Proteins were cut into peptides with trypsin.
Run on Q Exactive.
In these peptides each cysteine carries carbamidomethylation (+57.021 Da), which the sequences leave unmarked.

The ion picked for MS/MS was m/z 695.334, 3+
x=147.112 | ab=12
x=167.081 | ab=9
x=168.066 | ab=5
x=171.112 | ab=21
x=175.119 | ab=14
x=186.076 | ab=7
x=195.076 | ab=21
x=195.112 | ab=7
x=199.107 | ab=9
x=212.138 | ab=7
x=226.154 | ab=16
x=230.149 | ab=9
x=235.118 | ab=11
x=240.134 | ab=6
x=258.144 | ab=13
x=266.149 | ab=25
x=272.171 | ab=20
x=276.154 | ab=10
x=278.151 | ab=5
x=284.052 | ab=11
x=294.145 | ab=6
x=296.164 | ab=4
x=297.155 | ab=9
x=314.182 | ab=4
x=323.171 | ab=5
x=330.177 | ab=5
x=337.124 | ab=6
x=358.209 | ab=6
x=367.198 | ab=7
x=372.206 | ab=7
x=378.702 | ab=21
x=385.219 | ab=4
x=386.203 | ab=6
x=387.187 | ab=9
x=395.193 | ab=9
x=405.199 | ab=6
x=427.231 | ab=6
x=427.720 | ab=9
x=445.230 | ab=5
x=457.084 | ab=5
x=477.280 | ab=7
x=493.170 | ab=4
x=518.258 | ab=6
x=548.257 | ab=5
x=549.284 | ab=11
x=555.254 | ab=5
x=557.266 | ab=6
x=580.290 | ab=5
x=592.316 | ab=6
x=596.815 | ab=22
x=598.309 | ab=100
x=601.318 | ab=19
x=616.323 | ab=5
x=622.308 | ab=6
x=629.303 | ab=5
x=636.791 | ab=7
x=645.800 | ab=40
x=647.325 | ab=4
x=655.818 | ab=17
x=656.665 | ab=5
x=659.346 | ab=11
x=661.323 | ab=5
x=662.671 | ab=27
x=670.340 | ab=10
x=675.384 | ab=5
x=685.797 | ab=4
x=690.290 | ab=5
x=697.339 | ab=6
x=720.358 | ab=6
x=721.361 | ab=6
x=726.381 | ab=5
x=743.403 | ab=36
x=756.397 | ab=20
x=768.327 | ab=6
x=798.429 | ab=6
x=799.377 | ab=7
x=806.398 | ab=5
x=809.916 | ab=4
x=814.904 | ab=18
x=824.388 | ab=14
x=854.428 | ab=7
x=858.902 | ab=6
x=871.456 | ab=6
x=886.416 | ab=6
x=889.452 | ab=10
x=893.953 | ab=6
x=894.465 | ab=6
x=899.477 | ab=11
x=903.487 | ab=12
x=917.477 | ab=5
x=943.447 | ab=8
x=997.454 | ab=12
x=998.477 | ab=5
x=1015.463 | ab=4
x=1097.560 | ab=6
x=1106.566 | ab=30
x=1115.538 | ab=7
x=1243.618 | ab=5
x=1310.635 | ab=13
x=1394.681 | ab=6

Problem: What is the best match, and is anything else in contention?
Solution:
1. KTQPHEVS[Phospho]PEQPKDQQK, 0.99

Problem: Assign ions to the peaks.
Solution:
147.11 y1
212.14 b2-H2O
230.15 b2
258.14 y2-NH3
358.21 b3
372.21 y6++
385.22 y3-H2O
386.20 y3-NH3
427.23 y7-H2O++
427.72 y7-NH3++
445.23 b8-H3PO4++
493.17 internal-EVS[Phospho]P
518.26 y4
549.28 y9++
592.32 b5
622.31 b11-H3PO4++
662.67 precursor-H3PO4+++
721.36 b6
726.38 y6-NH3
743.40 y6
814.90 y14-H3PO4++
854.43 y7-NH3
871.46 y7
889.45 b8-H3PO4
1097.56 y9
1115.54 b10-H3PO4
1243.62 b11-H3PO4
1394.68 y12-H3PO4